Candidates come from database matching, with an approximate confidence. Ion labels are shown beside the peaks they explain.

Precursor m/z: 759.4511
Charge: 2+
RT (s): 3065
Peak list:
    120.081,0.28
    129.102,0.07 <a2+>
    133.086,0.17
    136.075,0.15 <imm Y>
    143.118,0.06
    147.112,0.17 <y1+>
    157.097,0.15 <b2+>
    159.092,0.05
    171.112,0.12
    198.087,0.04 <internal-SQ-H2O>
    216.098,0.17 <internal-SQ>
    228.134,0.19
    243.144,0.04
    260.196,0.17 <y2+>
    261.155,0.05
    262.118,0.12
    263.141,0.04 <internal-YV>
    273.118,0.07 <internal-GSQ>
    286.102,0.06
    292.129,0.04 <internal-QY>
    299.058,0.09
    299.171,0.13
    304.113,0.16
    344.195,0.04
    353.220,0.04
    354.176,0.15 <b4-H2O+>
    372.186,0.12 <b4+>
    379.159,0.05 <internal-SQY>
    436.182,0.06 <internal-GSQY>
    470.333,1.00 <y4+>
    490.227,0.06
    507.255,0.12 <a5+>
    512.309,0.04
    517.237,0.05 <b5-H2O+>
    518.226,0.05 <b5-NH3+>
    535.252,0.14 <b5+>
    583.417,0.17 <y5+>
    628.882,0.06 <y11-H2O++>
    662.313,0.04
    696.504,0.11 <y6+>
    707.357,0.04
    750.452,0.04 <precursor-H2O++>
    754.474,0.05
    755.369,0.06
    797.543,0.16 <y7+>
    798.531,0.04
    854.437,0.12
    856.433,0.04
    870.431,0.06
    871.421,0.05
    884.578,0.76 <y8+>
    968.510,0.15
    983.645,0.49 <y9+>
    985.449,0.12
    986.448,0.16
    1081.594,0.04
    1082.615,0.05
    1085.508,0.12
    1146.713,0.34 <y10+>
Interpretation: VGSQYVSTLLPILK 99%
Modified residues: none
Monoisotopic mass: 1516.8865 Da
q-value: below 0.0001
Species: Nezara viridula
Measured neutral mass: 1516.888 Da

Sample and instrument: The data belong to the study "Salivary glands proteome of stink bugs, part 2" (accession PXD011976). Biological source: Nezara viridula. Proteins were subjected to digestion with trypsin. The data come from Q Exactive Plus.